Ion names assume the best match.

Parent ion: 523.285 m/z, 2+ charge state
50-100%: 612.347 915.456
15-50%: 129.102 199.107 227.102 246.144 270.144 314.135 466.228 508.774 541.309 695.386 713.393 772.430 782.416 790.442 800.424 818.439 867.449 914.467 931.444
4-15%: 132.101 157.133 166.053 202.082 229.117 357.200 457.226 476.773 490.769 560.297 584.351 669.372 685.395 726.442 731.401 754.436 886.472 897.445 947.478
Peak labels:
m/z 612.347: b6
m/z 914.467: b9
m/z 800.424: b8
m/z 713.393: b7
m/z 782.416: b8-H2O
m/z 695.386: b7-H2O
m/z 541.309: b5
m/z 772.430: a8
m/z 246.144: y2
m/z 685.395: a7
m/z 886.472: a9
m/z 357.200: b7++
m/z 132.101: y1
m/z 897.445: b9-NH3
m/z 584.351: a6
m/z 229.117: y2-NH3
m/z 157.133: a2
Sequence: AIREAATSNL (0.99)
Formula: C43H76N14O16
Theoretical neutral mass: 1044.5564 Da
Backbone bonds with an ion: 5 of 9
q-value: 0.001
Protein: Serine/threonine-protein phosphatase 2A 65 kDa regulatory subunit A alpha isoform (PPP2R1A, P30153)
Protein positions: 457-466

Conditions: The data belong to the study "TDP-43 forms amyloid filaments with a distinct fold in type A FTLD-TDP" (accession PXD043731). The sample is from Homo sapiens. Protease used: chymotrypsin. Instrument and fragmentation method: Orbitrap Eclipse, HCD.